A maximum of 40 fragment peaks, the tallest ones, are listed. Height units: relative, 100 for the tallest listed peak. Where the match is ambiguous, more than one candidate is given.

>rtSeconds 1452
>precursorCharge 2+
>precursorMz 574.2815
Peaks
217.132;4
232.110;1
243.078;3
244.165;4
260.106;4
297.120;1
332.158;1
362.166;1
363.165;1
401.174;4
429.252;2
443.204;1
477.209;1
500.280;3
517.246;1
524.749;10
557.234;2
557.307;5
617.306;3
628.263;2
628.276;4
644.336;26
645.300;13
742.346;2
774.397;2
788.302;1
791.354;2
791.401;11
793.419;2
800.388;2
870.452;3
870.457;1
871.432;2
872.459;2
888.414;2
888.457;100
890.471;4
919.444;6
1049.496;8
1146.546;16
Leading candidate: VC(cam)PFSGANAPK
Posterior probability: 99%
Other candidates: none in contention
Modifications: carbamidomethylation on C2
Chemical formula: C50H78N14O15S
Monoisotopic mass: 1146.5492 Da
Bond coverage: 8 of 10
Source protein: Small ribosomal subunit protein bS18 (rpsR, B8GVN5)
Protein positions: 29-39
Taxon: Caulobacter vibrioides
Neutral mass: 1146.548 Da
Interpreted peaks:
y2: 244.17
y4: 429.25
y5: 500.28
y6: 557.31
y7: 644.34
y8: 791.40
y9: 888.46
y10 2+: 524.75
b2: 260.11
y9-H2O: 870.45
y9-NH3: 871.43
a2: 232.11
int. PFS: 332.16
int. FSGA: 363.17

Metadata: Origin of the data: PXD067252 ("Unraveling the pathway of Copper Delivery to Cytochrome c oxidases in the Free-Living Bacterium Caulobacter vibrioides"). The specimen is from Caulobacter vibrioides NA1000. Recorded for this sample: strain: NA1000; material: whole cells. The sample was digested using trypsin. Instrument: timsTOF Pro.